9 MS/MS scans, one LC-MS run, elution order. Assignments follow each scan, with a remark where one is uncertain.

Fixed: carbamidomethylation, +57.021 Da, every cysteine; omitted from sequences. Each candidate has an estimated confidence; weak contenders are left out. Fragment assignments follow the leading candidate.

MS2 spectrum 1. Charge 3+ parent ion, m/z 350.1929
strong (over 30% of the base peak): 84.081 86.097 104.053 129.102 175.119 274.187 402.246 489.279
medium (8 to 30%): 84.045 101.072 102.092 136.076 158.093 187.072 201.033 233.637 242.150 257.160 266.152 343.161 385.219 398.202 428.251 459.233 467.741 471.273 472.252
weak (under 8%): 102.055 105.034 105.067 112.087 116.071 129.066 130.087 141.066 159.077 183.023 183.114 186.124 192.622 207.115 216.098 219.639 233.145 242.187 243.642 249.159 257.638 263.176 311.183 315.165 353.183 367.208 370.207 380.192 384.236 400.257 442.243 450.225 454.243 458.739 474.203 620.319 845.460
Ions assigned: 175.12: y1 +R, 274.19: y2 +V, 402.25: y3 +Q, 489.28: y4 +S, 620.32: y5 +M, 467.74: y8²⁺ +KGE, 242.19: b2 +IK, 428.25: b4 +GE, 158.09: y1-NH3, 257.16: y2-NH3, 384.24: y3-H2O, 385.22: y3-NH3, 472.25: y4-NH3, 458.74: y8-H2O²⁺, 459.23: y8-NH3²⁺, 400.26: a4, 159.08: int(GE-CO), 186.12: int(KG), 187.07: int(GE), 216.10: int(SQ), 315.17: int(KGE), 84.05: imm E-H2O, 84.08: imm K-NH3, 86.10: imm L/I, 101.07: imm Q, 102.06: imm E, 104.05: imm M, 112.09: imm R-NH3
Likeliest peptide: IKGEMSQVR at M+1
Assignment confidence: confident, 99%
Calculated monoisotopic mass: 1046.5543 Da

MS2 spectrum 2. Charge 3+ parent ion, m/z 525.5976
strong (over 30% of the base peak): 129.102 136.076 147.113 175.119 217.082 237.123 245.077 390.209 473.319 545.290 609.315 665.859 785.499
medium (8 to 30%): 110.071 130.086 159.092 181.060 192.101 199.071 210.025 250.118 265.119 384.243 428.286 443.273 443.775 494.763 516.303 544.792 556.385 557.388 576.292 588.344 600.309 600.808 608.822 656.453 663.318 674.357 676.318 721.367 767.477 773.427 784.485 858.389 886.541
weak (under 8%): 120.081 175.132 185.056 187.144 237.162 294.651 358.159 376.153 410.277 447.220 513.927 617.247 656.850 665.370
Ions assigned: 175.12: y1 +R, 473.32: y4 +GIK, 237.16: y4²⁺, 588.34: y5 +N[Deamidated], 494.76: y8²⁺ +ERD, 545.29: y9²⁺ +T, 609.32: y10²⁺ +Q, 665.86: y11²⁺ +L, 245.08: b2 +DE, 358.16: b3 +L, 600.31: y10-H2O²⁺, 600.81: y10-NH3²⁺, 656.85: y11-H2O²⁺, 721.37: y12-H2O²⁺, 217.08: a2
Likeliest peptide: DELQTERDN[Deamidated]GIKR
Assignment confidence: confident, 99%
Calculated monoisotopic mass: 1573.7696 Da

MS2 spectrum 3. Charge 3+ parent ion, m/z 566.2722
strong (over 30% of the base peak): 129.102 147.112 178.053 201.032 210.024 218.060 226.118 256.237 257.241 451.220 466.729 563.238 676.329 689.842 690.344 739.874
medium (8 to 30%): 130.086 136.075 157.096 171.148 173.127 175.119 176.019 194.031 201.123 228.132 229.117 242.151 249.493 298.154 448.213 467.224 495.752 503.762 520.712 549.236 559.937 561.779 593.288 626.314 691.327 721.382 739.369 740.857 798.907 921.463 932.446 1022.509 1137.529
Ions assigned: 147.11: y1 +K, 593.29: y7, 721.38: y8 +K, 921.46: y10 +AE, 1022.51: y11 +T, 1137.53: y12 +D, 689.84: y15²⁺ +GAL, 739.37: y16²⁺ +V, 218.06: b2 +GC, 129.10: y1-H2O, 130.09: y1-NH3, 228.13: int(VGA), 242.15: int(GAL), 690.34: y15²⁺+i, 739.87: y16²⁺+i
Likeliest peptide: GCVGALDTAEKSTGSGGK at M+2
Assignment confidence: probable, 90%
Calculated monoisotopic mass: 1693.7941 Da; From protein: UDP-glucuronate 4-epimerase 6 (GAE6, Q9LIS3)

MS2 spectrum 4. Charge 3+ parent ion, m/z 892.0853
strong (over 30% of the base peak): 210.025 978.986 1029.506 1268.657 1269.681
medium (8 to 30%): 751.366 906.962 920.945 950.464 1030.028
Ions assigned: 751.37: y13²⁺, 906.96: y16²⁺ +PTL, 950.46: y17²⁺ +S, 978.99: y18²⁺ +G, 1029.51: y19²⁺ +T
Likeliest peptide: N[Deamidated]GNSNQTGSPTLPSERQEDVNSNVK at M+1
Assignment confidence: possible, 45%
Competing matches: NGN[Deamidated]SNQTGSPTLPSERQEDVNSNVK at M+1, unlikely, 5%; something else, possible, 50%

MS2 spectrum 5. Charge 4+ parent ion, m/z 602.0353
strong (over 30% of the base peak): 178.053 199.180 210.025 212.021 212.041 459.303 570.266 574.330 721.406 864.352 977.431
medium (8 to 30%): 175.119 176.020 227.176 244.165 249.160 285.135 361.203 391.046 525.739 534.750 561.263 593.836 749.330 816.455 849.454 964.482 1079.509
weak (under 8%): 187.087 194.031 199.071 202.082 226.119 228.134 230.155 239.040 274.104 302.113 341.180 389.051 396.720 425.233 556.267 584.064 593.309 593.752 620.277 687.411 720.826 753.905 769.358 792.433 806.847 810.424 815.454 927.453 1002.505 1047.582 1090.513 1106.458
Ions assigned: 459.30: y4, 230.16: y4²⁺, 574.33: y5 +D, 721.41: y6 +F, 361.20: y6²⁺, 792.43: y7 +A, 396.72: y7²⁺, 849.45: y8 +G, 425.23: y8²⁺, 964.48: y9 +D, 1079.51: y10 +D, 769.36: y15²⁺, 285.14: b2 +HF, 534.75: b11²⁺, 570.27: b12²⁺ +A, 720.83: b14²⁺ +WD, 806.85: b16²⁺ +DG, 525.74: b11-H2O²⁺, 561.26: b12-H2O²⁺, 202.08: int(GGS)
Likeliest peptide: HFKPQGGN[Deamidated]GGSAWDDGAFDGVRK at M+1
Assignment confidence: probable, 85%
Competing matches: something else, unlikely, 15%
Calculated monoisotopic mass: 2403.0992 Da

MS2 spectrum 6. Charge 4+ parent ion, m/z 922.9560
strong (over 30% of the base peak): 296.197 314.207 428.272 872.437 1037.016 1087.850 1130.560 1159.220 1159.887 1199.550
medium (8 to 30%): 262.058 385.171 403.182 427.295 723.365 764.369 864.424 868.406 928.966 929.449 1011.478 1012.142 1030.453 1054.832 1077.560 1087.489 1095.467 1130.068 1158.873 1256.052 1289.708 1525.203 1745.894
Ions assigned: 428.27: y3 +PRR, 868.41: y15²⁺, 1199.55: y20²⁺, 1011.48: y26³⁺, 1087.49: y28³⁺ +VE, 1158.87: y30³⁺ +TL, 314.21: b3 +LVT, 427.30: b4 +L, 1289.71: b12, 296.20: b3-H2O
Likeliest peptide: LVTLVEAGQHLQPIEYCPAEAVAHMPCEDPRR at M+2
Assignment confidence: possible, 60%
Competing matches: something else, possible, 40%

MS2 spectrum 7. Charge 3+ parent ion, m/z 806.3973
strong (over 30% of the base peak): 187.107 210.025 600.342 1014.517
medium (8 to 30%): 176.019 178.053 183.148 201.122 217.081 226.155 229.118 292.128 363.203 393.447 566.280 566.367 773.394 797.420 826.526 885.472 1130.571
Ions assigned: 600.34: y5, 885.47: y8 +LGD, 1130.57: y10 +NM, 229.12: b2 +VE, 201.12: a2
Likeliest peptide: VEN[Deamidated]QDAIDTSIVNMLGDPKEAR at M+1
Assignment confidence: unlikely, 30%
Competing matches: VENQDAIDTSIVNMLGDPKEAR at M+2, unlikely, 20%; VENQ[Deamidated]DAIDTSIVNMLGDPKEAR at M+1, unlikely, 5%; something else, possible, 45%
The extra dalton could be deamidation or an isotope peak.

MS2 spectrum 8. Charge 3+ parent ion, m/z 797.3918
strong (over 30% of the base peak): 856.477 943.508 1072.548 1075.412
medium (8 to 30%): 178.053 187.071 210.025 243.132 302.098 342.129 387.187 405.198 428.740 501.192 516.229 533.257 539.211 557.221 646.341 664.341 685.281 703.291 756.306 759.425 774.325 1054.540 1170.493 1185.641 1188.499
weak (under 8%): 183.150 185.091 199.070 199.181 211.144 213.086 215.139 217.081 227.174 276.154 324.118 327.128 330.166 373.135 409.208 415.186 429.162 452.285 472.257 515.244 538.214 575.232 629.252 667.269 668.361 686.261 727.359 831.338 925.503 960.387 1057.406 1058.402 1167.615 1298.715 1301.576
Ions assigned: none made
Likeliest peptide: DILDAEGDEIYVKDIELYM[Oxidation]K at M+2
Assignment confidence: unlikely, 35%
Competing matches: something else, likely, 65%

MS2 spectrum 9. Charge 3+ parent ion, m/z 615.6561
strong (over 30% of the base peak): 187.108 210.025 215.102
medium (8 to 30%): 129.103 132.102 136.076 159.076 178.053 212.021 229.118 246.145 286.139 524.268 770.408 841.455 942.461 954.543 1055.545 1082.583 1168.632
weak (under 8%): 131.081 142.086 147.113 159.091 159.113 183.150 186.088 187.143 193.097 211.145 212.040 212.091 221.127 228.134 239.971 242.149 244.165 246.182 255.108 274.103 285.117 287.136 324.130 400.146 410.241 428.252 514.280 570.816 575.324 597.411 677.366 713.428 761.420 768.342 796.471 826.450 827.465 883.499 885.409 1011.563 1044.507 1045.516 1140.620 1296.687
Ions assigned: 132.10: y1 +L, 246.15: y2 +N, 215.10: b2 +DV, 286.14: b3 +A, 770.41: b7, 942.46: b9 +DG, 1055.55: b10 +L, 1168.63: b11 +L, 1296.69: b12 +Q, 228.13: y2-H2O, 229.12: y2-NH3, 187.11: a2, 131.08: int(AS-CO), 159.08: int(AS), 186.09: int(QG), 242.15: int(QI), 287.14: int(ASQ)
Likeliest peptide: DVASQIRDGLLQGSSANL at M+1
Assignment confidence: confident, 99%
Calculated monoisotopic mass: 1842.9436 Da

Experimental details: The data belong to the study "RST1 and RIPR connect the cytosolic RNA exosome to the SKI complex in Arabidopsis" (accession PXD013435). This one is from Arabidopsis thaliana. Experimental condition: strain: Col-0; material: flower buds. The peptides result from digestion with trypsin. The measurements were made on Q Exactive.